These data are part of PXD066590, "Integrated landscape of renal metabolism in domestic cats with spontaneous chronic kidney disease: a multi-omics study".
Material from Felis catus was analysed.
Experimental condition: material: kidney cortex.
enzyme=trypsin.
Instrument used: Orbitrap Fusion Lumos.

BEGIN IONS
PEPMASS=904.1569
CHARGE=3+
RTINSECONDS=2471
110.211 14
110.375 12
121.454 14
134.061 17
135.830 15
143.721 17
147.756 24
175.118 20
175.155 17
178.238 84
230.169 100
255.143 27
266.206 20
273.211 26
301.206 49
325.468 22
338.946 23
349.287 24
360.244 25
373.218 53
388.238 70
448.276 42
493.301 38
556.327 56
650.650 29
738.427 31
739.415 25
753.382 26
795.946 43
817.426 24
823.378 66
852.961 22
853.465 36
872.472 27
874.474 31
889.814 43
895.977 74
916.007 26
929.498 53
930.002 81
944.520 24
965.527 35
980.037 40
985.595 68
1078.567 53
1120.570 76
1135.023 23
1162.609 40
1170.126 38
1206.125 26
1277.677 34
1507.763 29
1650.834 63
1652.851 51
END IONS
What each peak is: {"175.118": "y1", "373.218": "y3", "753.382": "y7", "1120.570": "y12", "739.415": "y13^2+", "929.498": "y17^2+", "301.206": "b1", "388.238": "b2", "556.327": "b4", "853.465": "b7", "795.946": "b12^2+", "255.143": "y2-17", "273.211": "a1", "360.244": "a2", "738.427": "internal-PGPEK(+229.16)", "230.169": "intact tag", "930.002": "y17^2+ 13C"}
ID: (+229.16)-ASPAPEAPGPEK(+229.16)PAAGAPAPDTPR
Probability correct: 0.90
Mods: a TMT 6/10/11-plex tag on the N-terminus and a TMT 6/10/11-plex tag on K12; Calculated monoisotopic mass: 2709.4492 Da; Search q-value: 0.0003; Protein's organism: Felis catus; Residues the ladder does not order: P3-A4, P5-A7, P8-E11, P13-A17, P18-D21, T22-P23